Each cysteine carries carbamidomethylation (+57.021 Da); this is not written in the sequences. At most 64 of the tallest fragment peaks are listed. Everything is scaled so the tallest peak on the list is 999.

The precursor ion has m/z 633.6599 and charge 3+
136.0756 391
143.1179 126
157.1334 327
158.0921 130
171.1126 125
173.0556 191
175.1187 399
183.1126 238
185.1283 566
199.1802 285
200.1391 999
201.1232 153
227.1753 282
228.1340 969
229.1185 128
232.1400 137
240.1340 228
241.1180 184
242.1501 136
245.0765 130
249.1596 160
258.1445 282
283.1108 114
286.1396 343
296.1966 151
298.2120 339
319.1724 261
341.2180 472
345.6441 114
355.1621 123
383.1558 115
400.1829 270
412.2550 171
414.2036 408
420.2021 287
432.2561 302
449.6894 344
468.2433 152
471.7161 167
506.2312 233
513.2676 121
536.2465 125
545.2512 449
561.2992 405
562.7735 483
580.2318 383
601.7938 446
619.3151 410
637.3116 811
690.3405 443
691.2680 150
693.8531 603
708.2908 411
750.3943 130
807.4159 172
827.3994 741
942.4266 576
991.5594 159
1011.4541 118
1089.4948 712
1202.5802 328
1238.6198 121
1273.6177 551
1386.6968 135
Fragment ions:
- 175.1187: y1+
- 319.1724: y3+
- 432.2561: y4+
- 561.2992: y5+
- 690.3405: y6+
- 827.3994: y7+
- 414.2036: y7++
- 942.4266: y8+
- 471.7161: y8++
- 1089.4948: y9+
- 545.2512: y9++
- 1202.5802: y10+
- 601.7938: y10++
- 1273.6177: y11+
- 637.3116: y11++
- 1386.6968: y12+
- 693.8531: y12++
- 750.3943: y13++
- 807.4159: y14++
- 173.0556: b2+
- 286.1396: b3+
- 400.1829: b4+
- 513.2676: b5+
- 158.0921: y1-NH3+
- 536.2465: y9-H2O++
- 383.1558: b4-NH3+
- 258.1445: a3+
- 143.1179: internal GI-CO
- 157.1334: internal IA-CO
- 171.1126: internal GI
- 185.1283: internal IA
- 199.1802: internal LI-CO
- 200.1391: internal IN-CO
- 227.1753: internal LI
- 228.1340: internal IN
- 298.2120: internal LIA
- 341.2180: internal INL
- 412.2550: internal NLIA
Best candidate: DGINLIALFDHEEIGSR
ID confidence: very strong
Mods: none
Elemental formula: C83H131N23O28
Theoretical neutral mass: 1897.9534 Da
Mass error: +2.4 ppm
Matched intensity: 72%
Cleavages seen: 14 of 16
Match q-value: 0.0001
Precursor neutral mass: 1897.958 Da

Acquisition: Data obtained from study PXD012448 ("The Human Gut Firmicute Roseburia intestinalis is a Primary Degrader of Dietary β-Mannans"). Sample: Roseburia intestinalis L1-82. The sample: strain: L1-82; genome: PRJNA30005; medium: YCFA with 0.5% glucose; time: mid-exponential phase. The protease here was trypsin. Fragmentation by HCD; spectra measured on Q Exactive.